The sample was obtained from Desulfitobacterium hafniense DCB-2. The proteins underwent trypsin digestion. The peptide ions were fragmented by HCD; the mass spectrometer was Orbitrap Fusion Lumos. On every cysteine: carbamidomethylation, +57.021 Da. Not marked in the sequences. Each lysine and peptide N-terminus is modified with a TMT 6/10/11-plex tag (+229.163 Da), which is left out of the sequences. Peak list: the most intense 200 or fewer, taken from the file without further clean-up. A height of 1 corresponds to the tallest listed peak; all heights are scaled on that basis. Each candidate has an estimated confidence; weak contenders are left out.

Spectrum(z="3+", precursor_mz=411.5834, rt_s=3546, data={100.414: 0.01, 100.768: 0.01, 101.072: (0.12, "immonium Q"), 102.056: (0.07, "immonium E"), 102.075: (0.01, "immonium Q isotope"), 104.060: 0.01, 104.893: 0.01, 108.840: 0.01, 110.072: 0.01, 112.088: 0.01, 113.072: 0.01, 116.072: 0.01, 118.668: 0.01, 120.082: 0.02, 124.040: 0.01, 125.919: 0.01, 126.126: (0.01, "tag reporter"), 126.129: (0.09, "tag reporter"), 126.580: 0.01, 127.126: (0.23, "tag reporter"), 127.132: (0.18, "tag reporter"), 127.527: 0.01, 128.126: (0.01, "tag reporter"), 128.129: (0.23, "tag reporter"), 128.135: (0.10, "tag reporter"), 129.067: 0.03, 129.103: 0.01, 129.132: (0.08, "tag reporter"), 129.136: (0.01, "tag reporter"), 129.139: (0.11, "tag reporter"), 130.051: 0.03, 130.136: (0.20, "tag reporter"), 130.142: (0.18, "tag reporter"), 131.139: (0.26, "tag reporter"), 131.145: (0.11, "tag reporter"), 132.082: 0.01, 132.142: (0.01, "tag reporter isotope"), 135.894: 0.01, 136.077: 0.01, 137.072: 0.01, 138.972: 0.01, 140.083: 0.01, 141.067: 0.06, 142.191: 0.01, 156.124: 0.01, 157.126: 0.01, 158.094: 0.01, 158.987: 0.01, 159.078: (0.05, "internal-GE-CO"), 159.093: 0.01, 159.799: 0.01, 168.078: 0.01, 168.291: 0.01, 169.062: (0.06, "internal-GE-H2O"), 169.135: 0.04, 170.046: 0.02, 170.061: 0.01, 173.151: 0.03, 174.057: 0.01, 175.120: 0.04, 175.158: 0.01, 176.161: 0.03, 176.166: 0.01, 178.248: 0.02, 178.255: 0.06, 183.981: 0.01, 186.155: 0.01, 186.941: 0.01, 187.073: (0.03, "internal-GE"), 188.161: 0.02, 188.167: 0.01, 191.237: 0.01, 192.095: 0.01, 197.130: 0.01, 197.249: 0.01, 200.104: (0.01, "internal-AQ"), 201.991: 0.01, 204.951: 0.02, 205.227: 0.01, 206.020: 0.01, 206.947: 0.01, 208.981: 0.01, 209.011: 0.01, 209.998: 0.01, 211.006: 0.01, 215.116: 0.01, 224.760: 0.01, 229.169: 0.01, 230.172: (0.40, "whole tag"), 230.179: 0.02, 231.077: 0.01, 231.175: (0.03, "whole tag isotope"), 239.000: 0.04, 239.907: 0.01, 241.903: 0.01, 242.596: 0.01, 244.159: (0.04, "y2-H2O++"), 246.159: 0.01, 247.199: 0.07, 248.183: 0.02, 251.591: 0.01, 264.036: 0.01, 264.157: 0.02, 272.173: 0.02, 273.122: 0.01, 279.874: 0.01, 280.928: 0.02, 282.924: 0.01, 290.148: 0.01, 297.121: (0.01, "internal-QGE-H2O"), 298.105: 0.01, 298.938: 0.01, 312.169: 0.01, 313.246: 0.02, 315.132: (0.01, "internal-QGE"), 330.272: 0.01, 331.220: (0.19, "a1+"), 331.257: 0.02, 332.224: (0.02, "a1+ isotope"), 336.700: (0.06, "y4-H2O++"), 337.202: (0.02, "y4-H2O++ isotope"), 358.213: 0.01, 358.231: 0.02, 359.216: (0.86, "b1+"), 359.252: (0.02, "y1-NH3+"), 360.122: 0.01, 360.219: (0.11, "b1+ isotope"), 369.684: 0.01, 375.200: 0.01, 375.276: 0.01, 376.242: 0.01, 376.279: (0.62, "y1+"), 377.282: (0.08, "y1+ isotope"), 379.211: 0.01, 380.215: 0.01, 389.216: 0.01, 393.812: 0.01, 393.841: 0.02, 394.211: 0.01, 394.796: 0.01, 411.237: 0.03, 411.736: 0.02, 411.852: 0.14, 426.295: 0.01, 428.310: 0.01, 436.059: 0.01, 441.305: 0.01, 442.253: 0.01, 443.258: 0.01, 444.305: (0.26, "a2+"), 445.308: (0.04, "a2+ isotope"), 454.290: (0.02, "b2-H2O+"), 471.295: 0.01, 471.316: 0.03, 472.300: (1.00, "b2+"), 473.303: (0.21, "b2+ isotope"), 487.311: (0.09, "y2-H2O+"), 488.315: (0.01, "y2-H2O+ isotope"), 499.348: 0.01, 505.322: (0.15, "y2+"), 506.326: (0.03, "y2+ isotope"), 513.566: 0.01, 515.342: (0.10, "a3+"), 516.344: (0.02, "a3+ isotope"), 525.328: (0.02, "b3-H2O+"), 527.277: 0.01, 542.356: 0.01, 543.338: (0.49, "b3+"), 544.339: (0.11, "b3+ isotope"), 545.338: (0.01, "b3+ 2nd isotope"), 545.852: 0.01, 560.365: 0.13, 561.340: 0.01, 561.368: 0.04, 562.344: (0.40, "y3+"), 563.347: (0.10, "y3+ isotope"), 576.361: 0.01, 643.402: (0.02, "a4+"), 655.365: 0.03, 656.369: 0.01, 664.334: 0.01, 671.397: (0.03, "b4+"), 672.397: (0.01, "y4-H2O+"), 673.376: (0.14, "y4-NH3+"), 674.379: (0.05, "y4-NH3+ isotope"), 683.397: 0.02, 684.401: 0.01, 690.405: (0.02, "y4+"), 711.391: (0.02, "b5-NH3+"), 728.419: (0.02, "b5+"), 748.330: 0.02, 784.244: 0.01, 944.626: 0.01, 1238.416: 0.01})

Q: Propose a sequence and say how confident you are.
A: ELAQGEK - 99%